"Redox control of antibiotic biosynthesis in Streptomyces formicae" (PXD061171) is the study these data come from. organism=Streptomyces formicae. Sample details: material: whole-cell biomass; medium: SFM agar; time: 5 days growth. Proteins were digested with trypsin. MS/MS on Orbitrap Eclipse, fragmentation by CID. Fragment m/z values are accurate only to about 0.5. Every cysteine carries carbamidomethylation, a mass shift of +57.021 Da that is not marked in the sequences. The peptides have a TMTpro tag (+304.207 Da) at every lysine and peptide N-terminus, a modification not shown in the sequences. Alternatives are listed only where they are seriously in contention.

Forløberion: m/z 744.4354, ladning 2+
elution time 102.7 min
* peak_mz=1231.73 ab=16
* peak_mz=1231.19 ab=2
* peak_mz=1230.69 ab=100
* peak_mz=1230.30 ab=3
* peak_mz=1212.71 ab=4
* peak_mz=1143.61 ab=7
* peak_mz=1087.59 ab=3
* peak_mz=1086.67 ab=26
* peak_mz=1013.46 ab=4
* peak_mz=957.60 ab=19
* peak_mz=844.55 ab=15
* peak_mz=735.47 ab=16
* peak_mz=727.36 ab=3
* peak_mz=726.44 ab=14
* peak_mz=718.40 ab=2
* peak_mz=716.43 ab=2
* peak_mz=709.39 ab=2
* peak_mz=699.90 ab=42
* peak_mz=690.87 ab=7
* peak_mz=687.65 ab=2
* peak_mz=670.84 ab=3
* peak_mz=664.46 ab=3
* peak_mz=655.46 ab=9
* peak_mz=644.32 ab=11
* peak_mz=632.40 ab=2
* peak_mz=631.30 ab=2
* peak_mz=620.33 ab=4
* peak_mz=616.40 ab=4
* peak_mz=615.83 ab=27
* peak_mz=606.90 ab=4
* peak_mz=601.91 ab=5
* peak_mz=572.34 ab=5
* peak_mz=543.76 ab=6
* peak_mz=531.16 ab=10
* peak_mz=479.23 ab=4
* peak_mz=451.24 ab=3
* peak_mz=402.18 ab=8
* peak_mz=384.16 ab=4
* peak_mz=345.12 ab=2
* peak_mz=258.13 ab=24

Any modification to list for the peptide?
Modifications to report: none.

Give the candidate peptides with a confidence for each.
  VLDLVLEGSPAA: 99%

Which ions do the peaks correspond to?
258.13  y3
345.12  y4
402.18  y5
531.16  y6
644.32  y7
632.40  b3
844.55  b5
957.60  b6
1086.67  b7
1143.61  b8
1230.69  b9
384.16  y5-H2O
1212.71  b9-H2O
735.47  prec-H2O++
1087.59  b7 13C

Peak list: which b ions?
b3, b5, b6, b7, b8 and b9.

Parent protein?
Ribose ABC transport system, ATP-binding protein RbsA (KY5_6926, A0A291QKE3), residues 502 to 513.